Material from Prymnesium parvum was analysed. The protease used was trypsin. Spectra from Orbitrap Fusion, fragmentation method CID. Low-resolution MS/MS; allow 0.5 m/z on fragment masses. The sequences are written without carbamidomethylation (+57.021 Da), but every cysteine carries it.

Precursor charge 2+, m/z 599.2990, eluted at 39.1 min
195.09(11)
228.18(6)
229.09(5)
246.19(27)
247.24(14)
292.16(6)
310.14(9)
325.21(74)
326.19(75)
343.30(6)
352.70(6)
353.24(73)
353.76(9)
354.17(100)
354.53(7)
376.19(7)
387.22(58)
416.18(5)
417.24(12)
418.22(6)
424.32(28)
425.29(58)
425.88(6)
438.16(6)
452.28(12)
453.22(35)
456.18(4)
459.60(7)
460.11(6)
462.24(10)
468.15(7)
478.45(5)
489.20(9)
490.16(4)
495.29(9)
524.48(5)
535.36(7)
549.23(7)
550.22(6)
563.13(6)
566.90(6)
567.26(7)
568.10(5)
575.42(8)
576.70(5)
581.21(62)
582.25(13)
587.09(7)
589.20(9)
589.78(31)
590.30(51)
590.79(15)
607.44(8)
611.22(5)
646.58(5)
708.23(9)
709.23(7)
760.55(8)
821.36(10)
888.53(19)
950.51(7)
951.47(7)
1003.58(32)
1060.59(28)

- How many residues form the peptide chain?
  Residue count: 12.

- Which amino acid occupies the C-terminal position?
  Arginine (R).

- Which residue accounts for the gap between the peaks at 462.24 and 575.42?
  Spacing 113.18 -> leucine or isoleucine (L/I), residue mass 113.08.

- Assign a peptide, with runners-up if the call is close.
  #1 HGDGANALSSLR (99%)

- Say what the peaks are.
  462.24 (y4+), 575.42 (y5+), 760.55 (y7+), 888.53 (y9+), 1003.58 (y10+), 1060.59 (y11+), 195.09 (b2+), 310.14 (b3+), 438.16 (b5+), 292.16 (b3-H2O+), 535.36 (b6-NH3+), 590.30 (p-H2O++)

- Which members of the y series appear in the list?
  y4, y5, y7, y9, y10 and y11.

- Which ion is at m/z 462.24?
  The peak at m/z 462.24 comes from y4+, that is, the last 4 residues (SSLR), charge 1+.

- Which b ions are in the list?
  b2, b3 and b5.